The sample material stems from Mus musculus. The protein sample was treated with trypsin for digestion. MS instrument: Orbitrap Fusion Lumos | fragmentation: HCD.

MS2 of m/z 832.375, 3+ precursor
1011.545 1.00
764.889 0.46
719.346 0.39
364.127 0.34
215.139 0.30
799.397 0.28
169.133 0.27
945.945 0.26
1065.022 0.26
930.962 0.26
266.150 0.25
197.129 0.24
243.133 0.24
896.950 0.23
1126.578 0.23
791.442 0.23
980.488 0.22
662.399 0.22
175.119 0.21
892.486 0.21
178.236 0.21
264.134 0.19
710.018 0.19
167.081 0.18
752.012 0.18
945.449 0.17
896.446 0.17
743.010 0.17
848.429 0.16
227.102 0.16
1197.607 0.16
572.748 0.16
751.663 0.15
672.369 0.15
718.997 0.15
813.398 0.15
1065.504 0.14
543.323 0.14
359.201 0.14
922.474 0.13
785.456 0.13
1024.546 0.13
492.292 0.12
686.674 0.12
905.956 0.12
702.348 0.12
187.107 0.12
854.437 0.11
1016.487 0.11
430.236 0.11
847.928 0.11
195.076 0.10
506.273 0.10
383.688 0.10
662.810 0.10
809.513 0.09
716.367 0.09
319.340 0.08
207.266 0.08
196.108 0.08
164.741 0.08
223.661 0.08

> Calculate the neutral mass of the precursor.
2494.103 Da [(m/z − 1.00728) × 3].

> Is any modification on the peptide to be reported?
Yes. The peptide carries the following: phosphorylation on S5 and phosphorylation on S8.

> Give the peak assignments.
y1 175.119, y3 359.201, y4 430.236, y5 543.323, y6 672.369, y7 785.456, y9 1011.545, y9++ 506.273, y10 1126.578, y11 1197.607, y13++ 716.367, y14++ 764.889, y17++ 945.449, b2 243.133, y15-H3PO4++ 799.397, y16-H3PO4++ 847.928, y17-H3PO4++ 896.446, a2 215.139, internal PVS(+79.97) 364.127, y16-H3PO4++ iso1 848.429, y17-H3PO4++ iso1 896.950, y17++ iso1 945.945

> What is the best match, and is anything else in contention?
LEPVS(+79.97)PPS(+79.97)PPHADPELELAPSR [fairly high]

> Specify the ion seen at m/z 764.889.
The peak at m/z 764.889 is y14++: the last 14 residues (PPHADPELELAPSR), charge 2+.

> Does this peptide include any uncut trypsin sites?
None were missed.

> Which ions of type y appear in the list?
y1, y3, y4, y5, y6, y7, y9, y10, y11, y13, y14 and y17.